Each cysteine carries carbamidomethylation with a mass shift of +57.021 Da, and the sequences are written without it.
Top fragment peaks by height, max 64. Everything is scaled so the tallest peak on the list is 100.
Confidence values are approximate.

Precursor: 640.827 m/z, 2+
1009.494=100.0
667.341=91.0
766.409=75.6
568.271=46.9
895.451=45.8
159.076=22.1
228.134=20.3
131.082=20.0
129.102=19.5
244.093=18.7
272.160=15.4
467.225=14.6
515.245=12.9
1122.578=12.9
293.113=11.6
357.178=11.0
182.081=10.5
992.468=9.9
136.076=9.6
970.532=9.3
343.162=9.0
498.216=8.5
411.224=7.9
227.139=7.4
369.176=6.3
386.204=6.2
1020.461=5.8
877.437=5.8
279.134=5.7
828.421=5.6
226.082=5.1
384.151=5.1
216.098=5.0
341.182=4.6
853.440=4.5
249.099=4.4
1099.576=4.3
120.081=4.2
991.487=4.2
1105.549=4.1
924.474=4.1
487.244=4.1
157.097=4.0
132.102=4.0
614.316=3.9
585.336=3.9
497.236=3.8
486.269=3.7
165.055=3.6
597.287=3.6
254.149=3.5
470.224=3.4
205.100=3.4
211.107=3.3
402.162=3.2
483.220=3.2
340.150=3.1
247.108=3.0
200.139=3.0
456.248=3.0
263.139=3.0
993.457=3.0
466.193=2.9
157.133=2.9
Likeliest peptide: SAINEVVTREY (confidence 99%)
PTMs: none; Backbone bonds with an ion: 9 of 10; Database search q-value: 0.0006; Source protein: Large ribosomal subunit protein eL31 (RPL31, P62899); Residues whose order the peaks leave open: S1-A2
Annotated peaks:
1009.494,y8
667.341,y5
766.409,y6
568.271,y4
895.451,y7
159.076,b2
228.134,internal IN
131.082,a2
244.093,internal NE
272.160,b3
467.225,y3
515.245,b5
1122.578,y9
293.113,y2-H2O
357.178,internal INE
182.081,y1
992.468,y8-NH3
136.076,immonium Y
970.532,b9
343.162,internal NEV
498.216,b5-NH3
369.176,b4-NH3
386.204,b4
877.437,y7-H2O
226.082,internal NE-H2O
216.098,internal NE-CO
1099.576,b10
991.487,y8-H2O
1105.549,y9-NH3
614.316,b6
497.236,b5-H2O
486.269,internal VTRE
597.287,b6-NH3
254.149,b3-H2O
200.139,internal IN-CO
456.248,internal INEV

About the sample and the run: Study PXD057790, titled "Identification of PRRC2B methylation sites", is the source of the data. The sample material stems from Homo sapiens. Digestion protease: chymotrypsin. Mass spectrometer: Q Exactive. Fragmentation method: HCD.